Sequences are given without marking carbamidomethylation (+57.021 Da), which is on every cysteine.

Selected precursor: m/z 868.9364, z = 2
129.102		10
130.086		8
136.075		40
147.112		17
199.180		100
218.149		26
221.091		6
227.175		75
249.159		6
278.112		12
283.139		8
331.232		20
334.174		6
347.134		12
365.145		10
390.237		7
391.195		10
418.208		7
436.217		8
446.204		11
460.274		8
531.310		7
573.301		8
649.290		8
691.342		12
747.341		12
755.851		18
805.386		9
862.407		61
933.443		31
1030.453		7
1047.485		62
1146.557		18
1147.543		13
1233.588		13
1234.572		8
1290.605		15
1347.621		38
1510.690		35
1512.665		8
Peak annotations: 147.112 -> y1+ | 218.149 -> y2+ | 331.232 -> y3+ | 460.274 -> y4+ | 531.310 -> y5+ | 691.342 -> y6+ | 805.386 -> y7+ | 862.407 -> y8+ | 933.443 -> y9+ | 1047.485 -> y10+ | 1146.557 -> y11+ | 1233.588 -> y12+ | 1290.605 -> y13+ | 1347.621 -> y14+ | 1510.690 -> y15+ | 755.851 -> y15++ | 227.175 -> b2+ | 390.237 -> b3+ | 129.102 -> y1-H2O+ | 130.086 -> y1-NH3+ | 1030.453 -> y10-NH3+ | 747.341 -> y15-NH3++ | 573.301 -> b6-H2O+ | 199.180 -> a2+ | 221.091 -> int YG | 278.112 -> int YGG | 334.174 -> int IYG | 365.145 -> int YGGS | 391.195 -> int IYGG | 136.075 -> immonium Y
Best match: IIYGGSVNAGNCAELAK
Confidence: 99%
PTMs: only the fixed ones
Explained intensity: 89%
Bonds covered: 15 of 16
Source protein: Triosephosphate isomerase (AXG93_1154s1870, A0A176WT02)
Species: Marchantia polymorpha
Neutral mass: 1735.858 Da
Order taken from the database: none

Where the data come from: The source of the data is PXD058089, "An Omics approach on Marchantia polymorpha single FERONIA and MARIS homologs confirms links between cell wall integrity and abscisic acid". Sample source (organism): Marchantia polymorpha. Sample details: run type: fraction series; material: thallus with rhizoids; pooled conditions: Tak-1, Tak-2, Mpfer-1, Mpmri-1; extract: strong cation exchange fractionation; fraction: SCX fraction 5. The peptides come from proteins digested with trypsin. Measured on Q Exactive Plus (HCD).